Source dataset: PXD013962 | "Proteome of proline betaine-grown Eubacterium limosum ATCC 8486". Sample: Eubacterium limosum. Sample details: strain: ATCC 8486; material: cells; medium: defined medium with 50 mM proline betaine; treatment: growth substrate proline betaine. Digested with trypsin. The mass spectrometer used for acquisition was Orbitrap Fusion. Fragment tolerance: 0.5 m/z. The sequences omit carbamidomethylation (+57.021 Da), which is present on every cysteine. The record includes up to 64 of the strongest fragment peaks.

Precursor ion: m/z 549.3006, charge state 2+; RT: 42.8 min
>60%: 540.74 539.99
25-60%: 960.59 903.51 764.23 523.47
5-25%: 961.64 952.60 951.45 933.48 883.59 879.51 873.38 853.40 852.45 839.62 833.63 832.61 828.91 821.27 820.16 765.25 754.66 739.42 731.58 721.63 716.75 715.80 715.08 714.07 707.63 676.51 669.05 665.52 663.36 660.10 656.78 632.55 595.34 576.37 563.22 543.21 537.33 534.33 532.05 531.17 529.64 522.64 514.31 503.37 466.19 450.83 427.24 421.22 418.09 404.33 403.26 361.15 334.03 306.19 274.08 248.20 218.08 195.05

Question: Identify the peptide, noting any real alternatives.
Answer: HGATVEGSIVK, 99%

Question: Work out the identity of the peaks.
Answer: 539.99 precursor-H2O++, 960.59 y10, 903.51 y9, 961.64 y10 isotope, 832.61 y8, 632.55 y6, 503.37 y5, 852.45 b9, 739.42 b8, 195.05 b2, 595.34 b6, 951.45 b10, 952.60 b10 isotope, 833.63 y8 isotope, 248.20 b3-H2O, 933.48 b10-H2O, 731.58 y7

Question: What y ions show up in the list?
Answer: y5, y6, y7, y8, y9 and y10.

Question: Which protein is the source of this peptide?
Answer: Proline betaine:corrinoid methyltransferase (mtpB, P0DX09), residues 47 to 57 (other genes whose proteins hold it: 4).

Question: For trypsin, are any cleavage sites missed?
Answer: None.